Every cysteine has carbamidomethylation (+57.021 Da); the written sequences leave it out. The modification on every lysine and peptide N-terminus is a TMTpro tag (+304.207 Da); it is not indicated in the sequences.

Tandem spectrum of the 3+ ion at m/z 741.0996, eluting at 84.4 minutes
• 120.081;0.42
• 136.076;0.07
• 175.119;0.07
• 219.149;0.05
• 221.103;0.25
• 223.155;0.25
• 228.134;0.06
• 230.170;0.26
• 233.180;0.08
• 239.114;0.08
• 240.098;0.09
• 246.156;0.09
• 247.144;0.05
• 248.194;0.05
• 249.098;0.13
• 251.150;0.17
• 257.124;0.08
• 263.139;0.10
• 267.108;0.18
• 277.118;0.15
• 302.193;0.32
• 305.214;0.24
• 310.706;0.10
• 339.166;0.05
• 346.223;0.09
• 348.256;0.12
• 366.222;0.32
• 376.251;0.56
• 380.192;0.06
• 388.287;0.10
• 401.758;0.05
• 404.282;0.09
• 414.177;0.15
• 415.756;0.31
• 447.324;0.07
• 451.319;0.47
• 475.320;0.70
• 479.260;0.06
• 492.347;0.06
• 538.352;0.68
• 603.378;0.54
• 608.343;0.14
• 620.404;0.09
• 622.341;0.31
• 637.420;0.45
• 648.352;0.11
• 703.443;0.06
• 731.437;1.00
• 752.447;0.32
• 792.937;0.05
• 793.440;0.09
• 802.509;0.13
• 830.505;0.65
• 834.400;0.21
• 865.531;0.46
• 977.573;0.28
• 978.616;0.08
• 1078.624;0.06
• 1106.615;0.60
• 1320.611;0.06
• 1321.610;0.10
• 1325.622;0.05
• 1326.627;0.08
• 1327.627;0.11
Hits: {"AVQQVFEHILDVSK": "confident, 99%"}
Mods: only the fixed ones | Error: +0.3 ppm | Neutral mass: 2220.277 Da
What each peak is: [(120.081, "F immonium"), (219.149, "VF-CO internal"), (223.155, "HI-CO internal"), (228.134, "VQ internal"), (239.114, "EH-CO internal"), (247.144, "VF internal"), (249.098, "EH-H2O internal"), (251.150, "HI internal"), (257.124, "QQ internal"), (267.108, "EH internal"), (277.118, "FE internal"), (305.214, "tag ion"), (348.256, "a1"), (376.251, "b1"), (380.192, "EHI internal"), (414.177, "FEH internal"), (447.324, "a2"), (451.319, "y1"), (475.320, "b2"), (479.260, "HILD internal"), (538.352, "y2"), (603.378, "b3"), (622.341, "b8++"), (637.420, "y3"), (703.443, "a4"), (731.437, "b4"), (752.447, "y4"), (792.937, "b11++"), (793.440, "b11++ isotope"), (802.509, "a5"), (830.505, "b5"), (865.531, "y5"), (977.573, "b6"), (978.616, "y6"), (1078.624, "a7"), (1106.615, "b7")]

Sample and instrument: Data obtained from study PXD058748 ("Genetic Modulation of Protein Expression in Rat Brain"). Origin (species): Rattus norvegicus. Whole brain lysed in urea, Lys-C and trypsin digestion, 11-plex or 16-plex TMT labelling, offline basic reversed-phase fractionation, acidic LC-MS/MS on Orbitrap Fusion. Sample conditions: material: whole brain. The protease used was trypsin. Tandem mass spectra were obtained on Orbitrap Fusion by means of HCD fragmentation.